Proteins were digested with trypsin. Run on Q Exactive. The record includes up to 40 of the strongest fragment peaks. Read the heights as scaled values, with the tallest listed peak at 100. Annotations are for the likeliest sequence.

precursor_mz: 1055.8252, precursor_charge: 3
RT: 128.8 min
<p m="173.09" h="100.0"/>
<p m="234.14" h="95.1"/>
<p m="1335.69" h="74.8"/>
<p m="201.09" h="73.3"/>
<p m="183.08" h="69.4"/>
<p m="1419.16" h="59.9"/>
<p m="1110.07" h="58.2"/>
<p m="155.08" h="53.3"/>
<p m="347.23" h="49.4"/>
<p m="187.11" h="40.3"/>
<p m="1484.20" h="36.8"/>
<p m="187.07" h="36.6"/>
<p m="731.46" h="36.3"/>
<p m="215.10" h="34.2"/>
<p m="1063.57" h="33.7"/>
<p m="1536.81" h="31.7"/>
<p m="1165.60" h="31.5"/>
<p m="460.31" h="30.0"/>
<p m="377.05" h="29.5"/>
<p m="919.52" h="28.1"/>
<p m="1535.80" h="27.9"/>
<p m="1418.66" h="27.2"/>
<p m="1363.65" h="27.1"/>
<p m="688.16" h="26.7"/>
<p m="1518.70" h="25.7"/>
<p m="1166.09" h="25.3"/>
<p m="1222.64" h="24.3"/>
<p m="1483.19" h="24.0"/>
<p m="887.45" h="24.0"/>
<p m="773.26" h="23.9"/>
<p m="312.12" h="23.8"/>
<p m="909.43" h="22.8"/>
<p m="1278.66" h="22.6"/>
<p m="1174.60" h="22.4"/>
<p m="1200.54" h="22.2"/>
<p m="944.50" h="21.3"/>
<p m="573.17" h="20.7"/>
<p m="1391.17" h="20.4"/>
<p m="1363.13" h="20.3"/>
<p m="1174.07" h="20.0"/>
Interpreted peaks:
  173.09 a2
  183.08 b2-H2O
  187.07 int. DA
  201.09 b2
  234.14 y2
  347.23 y3
  460.31 y4
  731.46 y7
  919.52 y9
  1063.57 y11
  1278.66 y14
  1335.69 y15
  1483.19 y29^2
  1535.80 y17
  1536.81 y17+i
Match: AENC[Carbamidomethyl]DALQGFQVC[Carbamidomethyl]HSLGGGTGSGMGTLLISK (probable)
Mods: carbamidomethylation on C4 and carbamidomethylation on C13
Error: -4.8 ppm
Bond coverage: 10 of 30
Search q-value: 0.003
Order not fixed by the main ion series: A1-E2, N3-H14, S15-L16, G18-T20, G21-S22, G23-M24, G25-L27, S30-K31